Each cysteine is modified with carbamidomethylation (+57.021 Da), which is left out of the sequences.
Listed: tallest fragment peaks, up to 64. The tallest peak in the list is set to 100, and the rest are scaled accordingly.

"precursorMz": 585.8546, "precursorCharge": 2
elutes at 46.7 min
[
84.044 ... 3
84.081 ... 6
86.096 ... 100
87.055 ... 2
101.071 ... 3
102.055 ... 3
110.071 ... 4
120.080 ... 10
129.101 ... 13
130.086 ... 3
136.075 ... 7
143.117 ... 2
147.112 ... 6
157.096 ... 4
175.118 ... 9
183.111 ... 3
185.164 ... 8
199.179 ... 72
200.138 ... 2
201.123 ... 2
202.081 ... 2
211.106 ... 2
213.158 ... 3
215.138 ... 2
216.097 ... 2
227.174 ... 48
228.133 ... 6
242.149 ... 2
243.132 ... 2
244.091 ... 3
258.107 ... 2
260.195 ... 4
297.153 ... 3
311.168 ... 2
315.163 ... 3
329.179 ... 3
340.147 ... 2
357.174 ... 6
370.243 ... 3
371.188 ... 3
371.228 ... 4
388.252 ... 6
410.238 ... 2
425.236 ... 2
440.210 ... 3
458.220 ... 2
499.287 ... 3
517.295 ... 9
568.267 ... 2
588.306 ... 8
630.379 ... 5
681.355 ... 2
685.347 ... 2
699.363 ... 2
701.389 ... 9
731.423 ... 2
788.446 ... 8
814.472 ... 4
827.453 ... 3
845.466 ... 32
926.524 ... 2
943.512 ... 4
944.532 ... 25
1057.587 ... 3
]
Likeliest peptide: LLVGGTIEQLK (prob. 90%)
Modifications: none; Error: -6.3 ppm; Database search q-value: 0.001; Species: Phaeodactylum tricornutum; Order not fixed by the main ion series: none
Annotated peaks:
ion	m/z
L/I immonium	86.10
a2	199.18
b2	227.17
y8	845.47
y9	944.53
y1-H2O	129.10
y4	517.30
int(LV-CO)	185.16
y7	788.45
K-NH3 immonium	84.08
y3	388.25
y1	147.11
y5	630.38
y2	260.20
int(VG)	157.10
y3-NH3	371.23
E-H2O immonium	84.04
y8-H2O	827.45
y1-NH3	130.09
Q immonium	101.07
y3-H2O	370.24
int(VGGT)	315.16
E immonium	102.06
int(LV)	213.16
int(IEQ)	371.19
y4-H2O	499.29
int(GGTI)	329.18
int(GGT)	216.10
y6	731.42
int(IE)	243.13
int(EQ)	258.11
int(TI)	215.14
int(QL)	242.15
y9-H2O	926.52

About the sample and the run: Sample organism: Phaeodactylum tricornutum. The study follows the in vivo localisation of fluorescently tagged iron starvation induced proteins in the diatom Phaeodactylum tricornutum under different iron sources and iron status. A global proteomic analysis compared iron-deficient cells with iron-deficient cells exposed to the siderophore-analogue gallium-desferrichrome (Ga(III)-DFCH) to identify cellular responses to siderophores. enzyme=trypsin. Spectrometer: Q Exactive Plus.